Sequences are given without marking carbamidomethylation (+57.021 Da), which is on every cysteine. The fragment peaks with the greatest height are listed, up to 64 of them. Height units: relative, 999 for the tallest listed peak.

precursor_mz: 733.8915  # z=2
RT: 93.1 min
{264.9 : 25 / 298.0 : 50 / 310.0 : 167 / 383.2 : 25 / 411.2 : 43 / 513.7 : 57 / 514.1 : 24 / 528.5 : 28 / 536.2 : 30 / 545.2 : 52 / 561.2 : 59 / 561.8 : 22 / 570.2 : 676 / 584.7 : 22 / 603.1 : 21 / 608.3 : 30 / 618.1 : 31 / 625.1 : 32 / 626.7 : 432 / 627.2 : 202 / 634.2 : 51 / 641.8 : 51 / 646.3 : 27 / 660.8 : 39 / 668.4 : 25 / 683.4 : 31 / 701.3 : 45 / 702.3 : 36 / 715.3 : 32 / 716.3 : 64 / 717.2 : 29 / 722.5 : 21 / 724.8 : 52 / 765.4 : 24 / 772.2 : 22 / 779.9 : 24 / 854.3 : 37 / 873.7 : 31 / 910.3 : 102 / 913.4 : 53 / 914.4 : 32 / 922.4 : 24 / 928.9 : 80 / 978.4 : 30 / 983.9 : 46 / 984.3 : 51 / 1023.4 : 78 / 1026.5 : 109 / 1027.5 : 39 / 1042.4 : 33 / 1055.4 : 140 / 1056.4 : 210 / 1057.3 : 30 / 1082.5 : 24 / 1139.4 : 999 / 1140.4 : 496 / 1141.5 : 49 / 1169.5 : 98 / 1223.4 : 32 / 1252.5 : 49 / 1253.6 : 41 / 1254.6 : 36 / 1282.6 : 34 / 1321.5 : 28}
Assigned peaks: 1139.4 (y9), 570.2 (y9^2), 1140.4 (y9 M+1), 626.7 (y10^2), 310.0 (b3-H2O), 1252.5 (y10), 1253.6 (y10 M+1), 683.4 (y5)
Rank 1: LTIPETEFEIFK
Confidence in the match: almost certain
PTMs: none
Precursor mass error: -1.4 ppm
Intensity explained: 52%
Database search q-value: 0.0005
Measured neutral mass: 1465.768 Da

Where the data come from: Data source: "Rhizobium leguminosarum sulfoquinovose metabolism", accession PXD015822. This sample is of Rhizobium cf. leguminosarum origin. Sample conditions: material: whole cell lysate; treatment: sulfoquinovose. Proteolytic enzyme: trypsin. MS2 spectra: CID, acquired on LTQ Orbitrap Elite. The fragment scans are low resolution (about ±0.5 m/z).